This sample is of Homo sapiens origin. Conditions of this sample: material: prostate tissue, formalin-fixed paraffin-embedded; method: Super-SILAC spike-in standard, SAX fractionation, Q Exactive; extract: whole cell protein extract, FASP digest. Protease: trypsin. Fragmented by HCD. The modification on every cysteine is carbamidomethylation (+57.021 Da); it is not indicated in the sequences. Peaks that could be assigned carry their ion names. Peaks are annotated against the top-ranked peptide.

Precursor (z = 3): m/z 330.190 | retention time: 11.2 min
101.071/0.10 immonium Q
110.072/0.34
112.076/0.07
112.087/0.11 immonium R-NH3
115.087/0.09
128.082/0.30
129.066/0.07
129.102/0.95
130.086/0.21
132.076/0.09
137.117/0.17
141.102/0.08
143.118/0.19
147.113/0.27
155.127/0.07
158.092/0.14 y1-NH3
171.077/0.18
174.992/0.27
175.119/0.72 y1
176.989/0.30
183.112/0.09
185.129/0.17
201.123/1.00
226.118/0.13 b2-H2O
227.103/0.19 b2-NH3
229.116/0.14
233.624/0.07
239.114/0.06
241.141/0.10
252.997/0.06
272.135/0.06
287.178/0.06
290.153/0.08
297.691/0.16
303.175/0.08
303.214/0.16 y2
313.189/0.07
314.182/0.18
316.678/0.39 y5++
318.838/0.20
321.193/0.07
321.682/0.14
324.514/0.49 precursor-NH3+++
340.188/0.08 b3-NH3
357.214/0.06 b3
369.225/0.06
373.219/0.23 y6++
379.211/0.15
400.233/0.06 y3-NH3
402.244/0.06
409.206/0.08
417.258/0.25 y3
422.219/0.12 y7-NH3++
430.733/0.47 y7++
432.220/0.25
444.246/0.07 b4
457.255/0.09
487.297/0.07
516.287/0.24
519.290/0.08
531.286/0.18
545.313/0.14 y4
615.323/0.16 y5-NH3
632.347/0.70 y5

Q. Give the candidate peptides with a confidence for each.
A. KDISQNKR (99%)

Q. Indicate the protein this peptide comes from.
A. Heat shock 70 kDa protein 1-like (HSPA1L, P34931), residues 253 to 260 (other genes whose proteins hold it: 2).

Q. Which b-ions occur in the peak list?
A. b3 and b4.